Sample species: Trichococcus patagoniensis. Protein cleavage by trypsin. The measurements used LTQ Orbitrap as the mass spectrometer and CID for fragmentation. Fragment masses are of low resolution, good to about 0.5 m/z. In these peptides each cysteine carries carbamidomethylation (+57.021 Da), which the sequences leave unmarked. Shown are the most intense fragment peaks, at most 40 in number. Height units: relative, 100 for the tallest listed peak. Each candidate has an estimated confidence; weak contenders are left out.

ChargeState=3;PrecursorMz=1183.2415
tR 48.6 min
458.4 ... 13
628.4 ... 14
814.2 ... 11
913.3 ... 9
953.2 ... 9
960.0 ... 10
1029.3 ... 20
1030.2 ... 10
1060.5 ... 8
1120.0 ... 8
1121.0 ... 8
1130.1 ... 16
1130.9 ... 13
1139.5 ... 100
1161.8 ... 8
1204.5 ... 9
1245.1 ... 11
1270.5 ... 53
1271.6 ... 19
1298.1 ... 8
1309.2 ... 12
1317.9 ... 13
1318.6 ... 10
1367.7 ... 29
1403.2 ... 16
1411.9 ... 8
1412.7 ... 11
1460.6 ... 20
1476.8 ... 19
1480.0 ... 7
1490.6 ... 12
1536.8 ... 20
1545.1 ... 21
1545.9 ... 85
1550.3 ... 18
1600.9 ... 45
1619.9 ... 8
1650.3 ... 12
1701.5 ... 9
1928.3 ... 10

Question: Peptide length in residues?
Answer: 33 residues long.

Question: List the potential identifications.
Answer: {"M(+15.99)TVTFEDLTSEGM(+15.99)GVAKVEGYPLFVADGLPGER": 0.99}

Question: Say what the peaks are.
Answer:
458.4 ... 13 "y4"
628.4 ... 14 "y6"
814.2 ... 11 "y8"
913.3 ... 9 "y9"
953.2 ... 9 "b8"
960.0 ... 10 "?"
1029.3 ... 20 "b19++ or y20-NH3++"
1030.2 ... 10 "?"
1060.5 ... 8 "y10"
1120.0 ... 8 "?"
1121.0 ... 8 "?"
1130.1 ... 16 "?"
1130.9 ... 13 "?"
1139.5 ... 100 "b21++ or y22++"
1161.8 ... 8 "?"
1204.5 ... 9 "y23++"
1245.1 ... 11 "b23++"
1270.5 ... 53 "y12 or b11"
1271.6 ... 19 "?"
1298.1 ... 8 "y25++"
1309.2 ... 12 "b24-H2O++"
1317.9 ... 13 "b24++"
1318.6 ... 10 "?"
1367.7 ... 29 "b25++"
1403.2 ... 16 "b26++ or y27-H2O++"
1411.9 ... 8 "?"
1412.7 ... 11 "y27++"
1460.6 ... 20 "b27++"
1476.8 ... 19 "y28++"
1480.0 ... 7 "b28-H2O++"
1490.6 ... 12 "y14"
1536.8 ... 20 "b29-H2O++"
1545.1 ... 21 "?"
1545.9 ... 85 "b29++"
1550.3 ... 18 "y29++"
1600.9 ... 45 "y30++"
1619.9 ... 8 "y15"
1650.3 ... 12 "y31++"
1701.5 ... 9 "?"
1928.3 ... 10 "?"

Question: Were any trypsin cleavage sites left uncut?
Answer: Total missed: 1 (after K17).

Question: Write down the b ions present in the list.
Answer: b8, b23, b24, b25, b27 and b29.

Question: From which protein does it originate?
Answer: 23S rRNA m(5)U-1939 methyltransferase (C8U37_10689, A0A2T5IMB5), residues 16 to 48.